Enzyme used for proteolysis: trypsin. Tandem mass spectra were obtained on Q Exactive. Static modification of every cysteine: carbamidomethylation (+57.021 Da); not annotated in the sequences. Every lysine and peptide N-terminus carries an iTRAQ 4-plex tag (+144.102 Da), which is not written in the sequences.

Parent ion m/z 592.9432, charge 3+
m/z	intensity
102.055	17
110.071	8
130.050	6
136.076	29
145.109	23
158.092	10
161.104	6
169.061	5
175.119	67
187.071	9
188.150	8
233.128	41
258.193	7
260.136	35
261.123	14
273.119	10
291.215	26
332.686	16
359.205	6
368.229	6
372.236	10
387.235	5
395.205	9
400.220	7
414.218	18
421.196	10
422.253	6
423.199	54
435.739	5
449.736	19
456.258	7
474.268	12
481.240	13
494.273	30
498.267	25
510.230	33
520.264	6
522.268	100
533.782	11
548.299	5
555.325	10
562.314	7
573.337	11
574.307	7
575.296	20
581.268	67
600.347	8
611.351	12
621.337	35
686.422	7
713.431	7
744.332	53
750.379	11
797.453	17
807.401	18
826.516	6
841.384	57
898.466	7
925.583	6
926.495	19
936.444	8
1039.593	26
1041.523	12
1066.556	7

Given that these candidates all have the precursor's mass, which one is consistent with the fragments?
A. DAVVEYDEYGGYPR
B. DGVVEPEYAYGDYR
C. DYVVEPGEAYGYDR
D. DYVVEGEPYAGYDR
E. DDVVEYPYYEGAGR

Option D: DYVVEGEPYAGYDR.

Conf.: 99%
Peak labels:
- imm(E), 102.055
- imm(Y), 136.076
- intact tag, 145.109
- y(1)-NH3, 158.092
- internal-EG-H2O, 169.061
- y(1), 175.119
- internal-EG, 187.071
- internal-PY-CO, 233.128
- b(1), 260.136
- internal-PY, 261.123
- y(2)-NH3, 273.119
- a(2), 395.205
- y(7) 2+, 421.196
- b(2), 423.199
- a(3), 494.273
- y(4), 510.230
- b(3), 522.268
- y(5), 581.268
- b(4), 621.337
- y(6), 744.332
- b(5), 750.379
- b(6), 807.401
- y(7), 841.384
- b(7), 936.444